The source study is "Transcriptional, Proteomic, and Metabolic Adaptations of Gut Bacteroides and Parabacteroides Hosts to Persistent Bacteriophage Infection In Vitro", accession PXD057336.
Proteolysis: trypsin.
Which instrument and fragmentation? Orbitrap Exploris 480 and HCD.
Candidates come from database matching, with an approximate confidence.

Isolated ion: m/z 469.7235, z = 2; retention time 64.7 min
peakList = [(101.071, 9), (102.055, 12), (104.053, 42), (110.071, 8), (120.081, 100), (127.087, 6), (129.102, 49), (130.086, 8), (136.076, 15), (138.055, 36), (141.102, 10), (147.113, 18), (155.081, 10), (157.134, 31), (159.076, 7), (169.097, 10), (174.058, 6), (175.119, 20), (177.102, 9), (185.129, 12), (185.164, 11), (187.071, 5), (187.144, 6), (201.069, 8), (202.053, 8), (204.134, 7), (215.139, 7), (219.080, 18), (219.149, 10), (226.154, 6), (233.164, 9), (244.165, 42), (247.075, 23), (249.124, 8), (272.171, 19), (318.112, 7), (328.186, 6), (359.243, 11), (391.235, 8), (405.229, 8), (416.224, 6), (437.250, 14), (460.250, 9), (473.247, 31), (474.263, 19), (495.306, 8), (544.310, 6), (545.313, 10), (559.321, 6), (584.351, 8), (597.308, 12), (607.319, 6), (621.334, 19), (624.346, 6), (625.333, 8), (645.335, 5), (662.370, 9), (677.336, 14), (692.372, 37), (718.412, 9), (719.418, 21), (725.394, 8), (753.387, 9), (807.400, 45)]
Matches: {"MDAFDAIR": "secure, 99%"}
PTMs: none | Chemical formula: C40H63N11O13S | Monoisotopic mass: 937.4328 Da | Intensity explained: 35% | Cleavages seen: 6 of 7 | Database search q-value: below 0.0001 | Protein: Polyribonucleotide nucleotidyltransferase (pnp, A0A6N2RIY3) | Position in protein: 271-278
Peak annotations: imm(M) (104.053) | imm(F) (120.081) | y1 (175.119) | a2 (219.080) | b2 (247.075) | b3 (318.112) | y3 (359.243) | y4 (474.263) | y5 (621.334) | y6 (692.372) | y7 (807.400)